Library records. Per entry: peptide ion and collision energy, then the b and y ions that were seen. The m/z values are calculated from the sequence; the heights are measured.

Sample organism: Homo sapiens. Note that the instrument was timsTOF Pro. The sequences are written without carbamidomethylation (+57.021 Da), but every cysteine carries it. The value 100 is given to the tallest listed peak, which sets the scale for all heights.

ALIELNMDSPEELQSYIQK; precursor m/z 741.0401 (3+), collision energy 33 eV
275.171(64%) [y2] | 298.213(100%) [b3] | 388.255(75%) [y3] | 427.255(39%) [b4] | 440.250(64%) [y7 2+] | 540.339(90%) [b5] |
551.319(28%) [y4] | 617.819(53%) [y10 2+] | 638.351(84%) [y5] | 654.382(61%) [b6] | 766.409(38%) [y6] | 785.423(44%) [b7] |
879.493(31%) [y7] | 897.933(31%) [y15 2+] | 900.450(71%) [b8] | 962.454(42%) [y16 2+] | 987.482(32%) [b9] | 1008.536(21%) [y8] |
1018.996(45%) [y17 2+] | 1234.631(59%) [y10] | 1342.620(42%) [b12]

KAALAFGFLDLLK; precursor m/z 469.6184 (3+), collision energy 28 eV
373.281(100%) [y3] | 455.298(77%) [b5] | 488.308(25%) [y4] | 601.392(72%) [y5] | 602.366(55%) [b6] | 659.388(82%) [b7] |
805.482(58%) [y7]

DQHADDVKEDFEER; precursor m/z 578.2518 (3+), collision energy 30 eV
244.093(14%) [b2] | 304.162(59%) [y2] | 381.152(70%) [b3] | 412.675(58%) [y6 2+] | 433.204(53%) [y3] | 452.189(34%) [b4] |
476.722(70%) [y7 2+] | 526.256(54%) [y8 2+] | 567.216(50%) [b5] | 580.273(100%) [y4] | 583.770(34%) [y9 2+] | 641.283(56%) [y10 2+] |
676.802(50%) [y11 2+] | 682.243(80%) [b6] | 695.299(79%) [y5] | 745.331(49%) [y12 2+] | 781.311(87%) [b7] | 824.342(58%) [y6] |
952.437(55%) [y7] | 1051.505(17%) [y8] | 1281.559(31%) [y10] | 1352.596(13%) [y11]

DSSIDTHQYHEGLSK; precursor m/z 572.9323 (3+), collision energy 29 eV
657.807(45%) [y11 2+] | 714.349(100%) [y12 2+] | 756.316(27%) [b7] | 757.865(92%) [y13 2+] | 785.842(52%) [b14 2+] | 961.474(43%) [y8] |
1098.533(49%) [y9]

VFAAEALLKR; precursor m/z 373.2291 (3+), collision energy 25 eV
303.214(80%) [y2] | 400.753(100%) [y7 2+] | 436.272(89%) [y8 2+] | 529.382(80%) [y4] | 600.419(28%) [y5] | 729.462(47%) [y6] |
800.499(49%) [y7]

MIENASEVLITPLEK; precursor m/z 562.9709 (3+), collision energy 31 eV
374.174(86%) [b3] | 486.292(85%) [y4] | 488.217(51%) [b4] | 587.340(100%) [y5] | 646.286(28%) [b6] | 700.424(84%) [y6] |
775.329(50%) [b7] | 813.508(61%) [y7] | 874.398(21%) [b8] | 912.576(55%) [y8]

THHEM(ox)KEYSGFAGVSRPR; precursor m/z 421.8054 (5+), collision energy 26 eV
258.156(41%) [y4 2+] | 272.172(39%) [y2] | 307.690(100%) [y5 2+] | 371.720(57%) [y7 2+] | 376.173(30%) [b3] | 390.677(62%) [b6 2+] |
445.254(33%) [y8 2+] | 473.764(27%) [y9 2+] | 505.215(29%) [b4] | 515.305(22%) [y4] | 517.281(28%) [y10 2+] | 608.756(26%) [b10 2+] |
652.251(29%) [b5] | 663.333(36%) [y12 2+] | 671.395(22%) [y6]

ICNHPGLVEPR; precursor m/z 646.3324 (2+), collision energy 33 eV
274.122(32%) [b2] | 388.165(36%) [b3] | 401.214(39%) [y3] | 500.283(33%) [y4] | 525.224(83%) [b4] | 613.367(27%) [y5] |
670.388(14%) [y6] | 767.441(38%) [y7] | 904.500(70%) [y8] | 1018.543(13%) [y9] | 1020.493(100%) [b9]

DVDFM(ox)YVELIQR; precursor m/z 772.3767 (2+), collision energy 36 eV
215.103(48%) [b2] | 303.178(64%) [y2] | 330.130(45%) [b3] | 416.262(59%) [y3] | 477.198(32%) [b4] | 529.346(65%) [y4] |
624.233(63%) [b5] | 658.388(76%) [y5] | 757.457(37%) [y6] | 787.297(47%) [b6] | 920.520(100%) [y7] | 1015.408(22%) [b8] |
1067.555(26%) [y8] | 1214.624(43%) [y9]

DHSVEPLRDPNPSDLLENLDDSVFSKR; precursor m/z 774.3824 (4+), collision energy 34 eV
253.093(53%) [b2] | 340.125(77%) [b3] | 390.246(28%) [y3] | 439.194(32%) [b4] | 525.254(64%) [b9 2+] | 533.780(99%) [y9 2+] |
537.314(100%) [y4] | 568.236(22%) [b5] | 590.801(72%) [y10 2+] | 630.802(85%) [b11 2+] | 636.383(53%) [y5] | 655.323(58%) [y11 2+] |
665.289(43%) [b6] | 722.844(83%) [b13 2+] | 723.415(38%) [y6] | 780.358(41%) [b14 2+] | 836.900(31%) [b15 2+] | 838.442(12%) [y7] |
893.442(58%) [b16 2+] | 917.963(19%) [y16 2+] | 953.469(36%) [y8] | 957.963(47%) [b17 2+] | 1066.553(26%) [y9] | 1180.596(13%) [y10] |
1230.070(35%) [b22 2+] | 1260.597(29%) [b11] | 1309.638(48%) [y11]

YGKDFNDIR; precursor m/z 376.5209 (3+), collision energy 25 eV
288.203(7%) [y2] | 403.230(37%) [y3] | 454.235(100%) [y7 2+] | 517.273(39%) [y4] | 664.341(52%) [y5] | 779.368(35%) [y6]

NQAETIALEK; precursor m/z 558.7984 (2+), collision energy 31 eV
243.109(51%) [b2] | 276.155(36%) [y2] | 314.146(40%) [b3] | 389.239(51%) [y3] | 460.277(100%) [y4] | 544.236(48%) [b5] |
573.361(46%) [y5] | 657.320(39%) [b6] | 674.408(60%) [y6] | 803.451(48%) [y7] | 874.488(28%) [y8]